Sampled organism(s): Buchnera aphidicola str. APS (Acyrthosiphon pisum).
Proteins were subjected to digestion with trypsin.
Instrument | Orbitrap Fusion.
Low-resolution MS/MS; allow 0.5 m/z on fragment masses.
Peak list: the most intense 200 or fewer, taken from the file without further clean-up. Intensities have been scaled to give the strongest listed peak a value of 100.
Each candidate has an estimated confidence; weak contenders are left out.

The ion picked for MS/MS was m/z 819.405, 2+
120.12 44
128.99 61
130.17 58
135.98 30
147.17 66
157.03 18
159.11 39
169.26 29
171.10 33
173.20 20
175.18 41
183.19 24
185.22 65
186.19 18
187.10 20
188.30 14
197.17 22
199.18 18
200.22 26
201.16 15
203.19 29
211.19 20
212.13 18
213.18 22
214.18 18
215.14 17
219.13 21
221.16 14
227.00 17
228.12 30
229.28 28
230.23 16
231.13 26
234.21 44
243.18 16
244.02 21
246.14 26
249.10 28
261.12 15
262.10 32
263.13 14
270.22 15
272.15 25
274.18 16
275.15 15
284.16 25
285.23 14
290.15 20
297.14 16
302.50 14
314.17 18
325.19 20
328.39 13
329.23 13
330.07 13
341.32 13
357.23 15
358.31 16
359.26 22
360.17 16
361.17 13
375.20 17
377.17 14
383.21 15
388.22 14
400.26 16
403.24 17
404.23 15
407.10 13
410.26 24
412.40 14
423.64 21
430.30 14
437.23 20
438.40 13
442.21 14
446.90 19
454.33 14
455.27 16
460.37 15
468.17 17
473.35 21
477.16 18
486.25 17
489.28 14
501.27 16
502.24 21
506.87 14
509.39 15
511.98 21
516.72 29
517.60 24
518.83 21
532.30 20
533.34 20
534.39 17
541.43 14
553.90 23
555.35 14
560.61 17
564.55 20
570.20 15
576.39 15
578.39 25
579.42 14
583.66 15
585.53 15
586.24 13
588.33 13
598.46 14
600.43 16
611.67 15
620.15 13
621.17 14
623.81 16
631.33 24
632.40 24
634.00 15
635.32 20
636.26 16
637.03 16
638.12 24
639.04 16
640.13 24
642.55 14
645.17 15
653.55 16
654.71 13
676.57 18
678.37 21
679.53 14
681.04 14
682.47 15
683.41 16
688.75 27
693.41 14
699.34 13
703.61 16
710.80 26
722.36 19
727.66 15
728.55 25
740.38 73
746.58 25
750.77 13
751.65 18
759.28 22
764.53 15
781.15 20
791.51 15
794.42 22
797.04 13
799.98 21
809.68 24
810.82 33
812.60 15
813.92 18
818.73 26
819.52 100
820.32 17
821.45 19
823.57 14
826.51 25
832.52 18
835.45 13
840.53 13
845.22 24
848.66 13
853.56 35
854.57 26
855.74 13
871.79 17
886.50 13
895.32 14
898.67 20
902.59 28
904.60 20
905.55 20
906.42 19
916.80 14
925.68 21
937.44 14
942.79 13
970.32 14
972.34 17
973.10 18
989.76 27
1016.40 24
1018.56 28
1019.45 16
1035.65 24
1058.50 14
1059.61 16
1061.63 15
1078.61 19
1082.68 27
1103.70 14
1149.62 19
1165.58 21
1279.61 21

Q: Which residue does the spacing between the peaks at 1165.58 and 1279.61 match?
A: Subtraction gives 114.03, which matches the residue mass of asparagine (N) (114.04).

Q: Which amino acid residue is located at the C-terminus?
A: Residue: lysine (K).

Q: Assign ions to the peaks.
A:
147.17: y1
246.14: y2
359.26: y3
473.35: y4
588.33: y5
1035.65: y8
1149.62: y9
632.40: y10^2
262.10: b2
375.20: b3
489.28: b4
740.38: b6
1165.58: b9
1279.61: b10
228.12: y2-H2O
341.32: y3-H2O
357.23: b3-H2O
586.24: b5-NH3
722.36: b6-H2O
234.21: a2
810.82: precursor-H2O^2
120.12: imm(F)
135.98: imm(Y)

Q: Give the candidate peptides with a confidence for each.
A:
1. NFLNNHFYDNLVK (99%)